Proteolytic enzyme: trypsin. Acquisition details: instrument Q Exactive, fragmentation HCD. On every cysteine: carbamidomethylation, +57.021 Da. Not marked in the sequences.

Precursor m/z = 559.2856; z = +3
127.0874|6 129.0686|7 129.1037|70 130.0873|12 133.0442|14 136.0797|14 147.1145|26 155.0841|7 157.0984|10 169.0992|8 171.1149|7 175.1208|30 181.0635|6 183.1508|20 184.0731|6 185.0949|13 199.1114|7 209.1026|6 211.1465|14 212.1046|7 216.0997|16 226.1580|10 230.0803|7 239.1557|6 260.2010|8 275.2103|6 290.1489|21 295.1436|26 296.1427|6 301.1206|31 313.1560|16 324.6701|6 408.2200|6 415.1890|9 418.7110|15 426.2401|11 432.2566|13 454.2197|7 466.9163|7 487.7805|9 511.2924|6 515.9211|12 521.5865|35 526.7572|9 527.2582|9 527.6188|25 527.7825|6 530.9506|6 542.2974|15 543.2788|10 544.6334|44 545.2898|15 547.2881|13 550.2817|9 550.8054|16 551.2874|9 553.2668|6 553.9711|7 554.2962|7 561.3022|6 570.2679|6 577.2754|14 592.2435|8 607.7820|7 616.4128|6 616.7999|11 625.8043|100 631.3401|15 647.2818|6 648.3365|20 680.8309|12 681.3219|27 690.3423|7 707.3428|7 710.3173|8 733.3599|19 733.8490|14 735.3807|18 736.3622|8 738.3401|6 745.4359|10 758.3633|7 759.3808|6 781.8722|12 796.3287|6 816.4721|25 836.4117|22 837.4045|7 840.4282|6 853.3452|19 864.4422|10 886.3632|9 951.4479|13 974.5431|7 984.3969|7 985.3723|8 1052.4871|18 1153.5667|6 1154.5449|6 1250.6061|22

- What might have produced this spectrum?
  {"LPSQPTTDTSTDKER": "99%"}

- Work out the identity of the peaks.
  y1	175.1208
a2	183.1508
b2	211.1465
internal PSQ-H2O	295.1436
internal PSQ	313.1560
y5 2+	324.6701
b4-H2O	408.2200
internal PTTD	415.1890
y7 2+	418.7110
b4	426.2401
y3	432.2566
y14 3+	521.5865
y9 2+	526.7572
y9 2+ 13C	527.2582
y4	547.2881
precursor-H2O 3+	553.2668
y10 2+	577.2754
y11-H2O 2+	616.7999
y11 2+	625.8043
y5	648.3365
y12-H2O 2+	680.8309
y12-NH3 2+	681.3219
y13 2+	733.3599
y6	735.3807
y14 2+	781.8722
y7	836.4117
b8	840.4282
y8	951.4479
y9	1052.4871
y11	1250.6061